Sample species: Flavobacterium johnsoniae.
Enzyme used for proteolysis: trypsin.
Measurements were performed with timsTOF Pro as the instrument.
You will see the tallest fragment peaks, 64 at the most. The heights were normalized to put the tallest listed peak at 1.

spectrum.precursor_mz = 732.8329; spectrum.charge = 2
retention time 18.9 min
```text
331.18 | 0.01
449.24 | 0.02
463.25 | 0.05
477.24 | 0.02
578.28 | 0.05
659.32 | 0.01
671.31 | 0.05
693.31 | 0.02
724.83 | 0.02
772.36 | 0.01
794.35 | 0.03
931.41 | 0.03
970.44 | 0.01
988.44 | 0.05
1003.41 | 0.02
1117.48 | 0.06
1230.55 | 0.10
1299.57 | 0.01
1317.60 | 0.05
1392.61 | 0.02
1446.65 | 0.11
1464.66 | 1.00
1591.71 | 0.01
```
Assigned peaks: y5 (463.25), y6 (578.28), y7 (693.31), y8 (794.35), y9 (931.41), y10 (988.44), y11 (1117.48), y12 (1230.55), y13 (1317.60), b4 (477.24), b6 (671.31), b7 (772.36), y10-H2O (970.44), y13-H2O (1299.57), a4 (449.24), parent (1464.66)
First choice: FSIEGHTDN(+0.98)TGSAK
Estimated confidence: secure
PTMs: deamidation on N9 | Molecular formula: C61H93N17O25 | Precursor error: -1.1 ppm | Backbone bonds with an ion: 9 of 13 | Neutral mass: 1463.651 Da